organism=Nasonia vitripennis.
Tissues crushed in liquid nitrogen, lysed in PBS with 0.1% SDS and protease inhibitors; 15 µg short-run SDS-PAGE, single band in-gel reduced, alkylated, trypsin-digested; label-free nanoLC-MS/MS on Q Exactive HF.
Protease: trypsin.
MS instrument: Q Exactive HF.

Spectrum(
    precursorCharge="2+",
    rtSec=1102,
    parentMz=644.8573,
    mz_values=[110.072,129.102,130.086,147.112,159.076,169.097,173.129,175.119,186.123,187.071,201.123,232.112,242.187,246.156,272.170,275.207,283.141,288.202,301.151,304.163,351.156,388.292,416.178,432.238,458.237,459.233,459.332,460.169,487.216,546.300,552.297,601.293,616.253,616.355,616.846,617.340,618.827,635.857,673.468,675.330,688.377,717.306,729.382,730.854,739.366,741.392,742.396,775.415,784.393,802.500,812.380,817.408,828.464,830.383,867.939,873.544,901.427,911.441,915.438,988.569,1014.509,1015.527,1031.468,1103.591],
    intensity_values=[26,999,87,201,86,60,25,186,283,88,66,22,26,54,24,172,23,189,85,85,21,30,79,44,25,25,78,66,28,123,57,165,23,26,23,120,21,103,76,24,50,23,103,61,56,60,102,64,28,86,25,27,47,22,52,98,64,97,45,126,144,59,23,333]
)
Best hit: GKDDAETIALKK (firm, 99%)
Modified residues: none
Error: -2.6 ppm
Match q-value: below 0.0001
Protein: Guanine nucleotide-binding protein subunit beta-2 (100117548, A0A7M7G6Y5)
Neutral mass: 1287.700 Da
Residues whose order the peaks leave open: none
Interpreted peaks: 129.10 (y1-H2O), 130.09 (y1-NH3), 147.11 (y1), 159.08 (DA-CO internal), 169.10 (b2-NH3), 186.12 (b2), 187.07 (DA internal), 242.19 (LK internal), 275.21 (y2), 283.14 (b3-H2O), 301.15 (b3), 388.29 (y3), 416.18 (b4), 459.33 (y4), 487.22 (b5), 552.30 (y10(2+)), 616.25 (b6), 616.36 (y11(2+)), 635.86 (prec-H2O(2+)), 673.47 (y6), 717.31 (b7), 802.50 (y7), 812.38 (b8-H2O), 830.38 (b8), 873.54 (y8), 901.43 (b9), 988.57 (y9), 1014.51 (b10), 1103.59 (y10)